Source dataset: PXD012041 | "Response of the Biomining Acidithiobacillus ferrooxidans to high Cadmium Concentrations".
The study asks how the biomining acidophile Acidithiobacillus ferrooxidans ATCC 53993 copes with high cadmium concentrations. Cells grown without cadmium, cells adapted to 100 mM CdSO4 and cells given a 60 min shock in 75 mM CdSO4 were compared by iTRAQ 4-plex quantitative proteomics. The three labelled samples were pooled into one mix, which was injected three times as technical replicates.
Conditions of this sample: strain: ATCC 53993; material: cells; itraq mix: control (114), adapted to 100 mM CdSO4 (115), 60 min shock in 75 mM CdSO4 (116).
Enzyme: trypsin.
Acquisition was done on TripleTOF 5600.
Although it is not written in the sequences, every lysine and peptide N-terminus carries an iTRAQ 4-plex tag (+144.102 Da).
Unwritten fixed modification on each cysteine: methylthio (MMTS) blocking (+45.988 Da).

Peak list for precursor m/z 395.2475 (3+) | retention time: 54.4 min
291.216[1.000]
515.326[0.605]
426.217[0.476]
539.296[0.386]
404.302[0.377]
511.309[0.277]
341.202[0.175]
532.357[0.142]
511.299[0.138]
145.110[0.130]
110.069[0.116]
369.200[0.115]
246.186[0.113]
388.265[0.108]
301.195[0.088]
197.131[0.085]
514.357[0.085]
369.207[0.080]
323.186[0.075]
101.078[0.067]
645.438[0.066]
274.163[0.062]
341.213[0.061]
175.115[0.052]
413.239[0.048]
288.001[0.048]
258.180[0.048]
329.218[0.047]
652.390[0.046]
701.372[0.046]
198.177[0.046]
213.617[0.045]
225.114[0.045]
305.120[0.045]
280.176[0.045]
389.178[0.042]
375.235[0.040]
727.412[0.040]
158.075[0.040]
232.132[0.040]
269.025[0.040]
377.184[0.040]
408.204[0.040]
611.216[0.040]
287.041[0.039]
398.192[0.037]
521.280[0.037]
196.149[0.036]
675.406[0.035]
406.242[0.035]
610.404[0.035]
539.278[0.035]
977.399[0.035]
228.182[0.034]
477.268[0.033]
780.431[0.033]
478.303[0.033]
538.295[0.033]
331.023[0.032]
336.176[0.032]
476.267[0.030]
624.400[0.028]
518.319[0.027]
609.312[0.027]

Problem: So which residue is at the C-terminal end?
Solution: K, that is, lysine.

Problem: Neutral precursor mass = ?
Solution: Taking the proton mass 1.00728 off the m/z and then multiplying by 3 gives 1182.721 Da.

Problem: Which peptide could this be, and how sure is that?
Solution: SHGLIQLK
Est. probability: 0.99

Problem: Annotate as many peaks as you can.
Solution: 110.069 imm. H; 145.110 cleaved tag; 213.617 b3++; 291.216 y1; 341.202 a2; 369.200 b2; 404.302 y2; 408.204 b3-H2O; 426.217 b3; 511.309 a4; 515.326 y3-NH3; 532.357 y3; 539.296 b4; 645.438 y4; 652.390 b5